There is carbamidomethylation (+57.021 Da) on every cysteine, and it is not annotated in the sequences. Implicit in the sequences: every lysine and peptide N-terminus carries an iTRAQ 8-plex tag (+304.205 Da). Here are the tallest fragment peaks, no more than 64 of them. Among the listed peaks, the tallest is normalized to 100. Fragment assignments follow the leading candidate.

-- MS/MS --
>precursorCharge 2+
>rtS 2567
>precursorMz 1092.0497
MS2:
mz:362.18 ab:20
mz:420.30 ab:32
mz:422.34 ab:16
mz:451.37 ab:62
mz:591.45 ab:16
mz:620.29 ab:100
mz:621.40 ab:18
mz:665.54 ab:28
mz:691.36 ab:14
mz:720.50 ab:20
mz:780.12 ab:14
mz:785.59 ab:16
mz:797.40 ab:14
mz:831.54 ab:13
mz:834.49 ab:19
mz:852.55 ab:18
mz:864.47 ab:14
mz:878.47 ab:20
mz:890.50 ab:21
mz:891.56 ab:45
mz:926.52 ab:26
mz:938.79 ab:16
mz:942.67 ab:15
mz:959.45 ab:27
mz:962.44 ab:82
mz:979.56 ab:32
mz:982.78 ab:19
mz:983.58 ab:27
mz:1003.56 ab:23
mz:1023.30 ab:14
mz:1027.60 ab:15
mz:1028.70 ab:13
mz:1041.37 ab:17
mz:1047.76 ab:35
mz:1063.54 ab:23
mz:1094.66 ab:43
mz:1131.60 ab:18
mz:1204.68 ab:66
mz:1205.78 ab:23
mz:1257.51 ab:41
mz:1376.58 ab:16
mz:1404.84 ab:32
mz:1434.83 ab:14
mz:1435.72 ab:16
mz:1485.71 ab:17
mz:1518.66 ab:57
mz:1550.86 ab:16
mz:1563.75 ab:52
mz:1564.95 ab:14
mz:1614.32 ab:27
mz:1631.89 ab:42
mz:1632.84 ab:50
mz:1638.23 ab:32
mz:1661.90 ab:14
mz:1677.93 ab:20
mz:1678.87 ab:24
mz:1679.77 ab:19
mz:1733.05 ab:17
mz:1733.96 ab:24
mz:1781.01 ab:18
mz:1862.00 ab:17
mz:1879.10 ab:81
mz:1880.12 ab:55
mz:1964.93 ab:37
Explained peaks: 620.29 b3; 1204.68 y7; 451.37 y1; 1518.66 b10; 1563.75 y10; 1632.84 b11 M+1; 1094.66 b7; 1631.89 b11; 1257.51 b8; 979.56 b6; 1404.84 b9; 665.54 y3; 926.52 y5; 1678.87 y11; 1205.78 y7 M+1; 1679.77 y11 M+1; 621.40 b3 M+1; 1733.05 b12; 864.47 b5; 1434.83 y9
First choice: SIDEDDDYFNLTK, 99%
PTMs: only the fixed ones | Explained intensity: 42% | Bond coverage: 11 of 12 | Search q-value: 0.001 | Source protein: Serine/threonine-protein phosphatase CPPED1 (Cpped1, Q66H71) | Residues: 212-224 | Observed mass: 2182.085 Da

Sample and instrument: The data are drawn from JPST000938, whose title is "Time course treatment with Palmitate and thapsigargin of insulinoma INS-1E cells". organism=Rattus rattus. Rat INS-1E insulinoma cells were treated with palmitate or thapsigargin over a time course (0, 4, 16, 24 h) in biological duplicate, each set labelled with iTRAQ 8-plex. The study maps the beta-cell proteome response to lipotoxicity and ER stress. Experimental condition: material: INS-1E insulinoma cells; strain: INS-1E. The protease here was trypsin. The instrument in this experiment was LTQ Orbitrap Velos; ions were fragmented by CID. Fragments were measured at unit resolution, so match them within 0.5 m/z.